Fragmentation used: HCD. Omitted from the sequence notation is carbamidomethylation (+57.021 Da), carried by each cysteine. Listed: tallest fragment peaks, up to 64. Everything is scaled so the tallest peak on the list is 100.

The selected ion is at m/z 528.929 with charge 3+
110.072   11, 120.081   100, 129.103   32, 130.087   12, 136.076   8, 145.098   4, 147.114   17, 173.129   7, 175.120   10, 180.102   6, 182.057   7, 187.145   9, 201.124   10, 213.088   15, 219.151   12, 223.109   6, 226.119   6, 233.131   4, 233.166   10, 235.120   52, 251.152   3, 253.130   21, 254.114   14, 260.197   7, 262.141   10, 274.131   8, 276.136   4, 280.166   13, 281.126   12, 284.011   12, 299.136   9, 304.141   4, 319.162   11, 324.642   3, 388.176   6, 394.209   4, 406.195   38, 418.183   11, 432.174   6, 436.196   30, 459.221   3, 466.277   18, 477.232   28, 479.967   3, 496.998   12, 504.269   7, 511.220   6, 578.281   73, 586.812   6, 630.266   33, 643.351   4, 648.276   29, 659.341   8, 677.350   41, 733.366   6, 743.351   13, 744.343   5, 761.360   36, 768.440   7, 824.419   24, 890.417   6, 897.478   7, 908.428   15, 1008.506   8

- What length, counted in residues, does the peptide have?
  15 residues in total.

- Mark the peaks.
  y1 (147.114), y2 (262.141), y3 (319.162), y4 (406.195), y5 (477.232), y6 (578.281), y7 (677.350), y8 (824.419), b2 (235.120), b4 (436.196), b6 (648.276), b6++ (324.642), b7 (761.360), b8 (908.428), y1-H2O (129.103), y1-NH3 (130.087), y5-H2O (459.221), y7-H2O (659.341), b3-H2O (304.141), b4-H2O (418.183), b6-H2O (630.266), b7-H2O (743.351), b8-H2O (890.417), a7 (733.366), internal VT-CO (173.129), internal VT (201.124), internal PD (213.088), internal PSN-H2O (281.126), internal PSN (299.136), internal PSNPD (511.220), immonium H (110.072), immonium F (120.081)

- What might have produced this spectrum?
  {"HPSNPDLFVTASGDK": "99%"}

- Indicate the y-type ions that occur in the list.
  y1, y2, y3, y4, y5, y6, y7 and y8.

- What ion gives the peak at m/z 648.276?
  Assignment for m/z 648.276: b6, i.e. the first 6 residues (HPSNPD), charge 1+.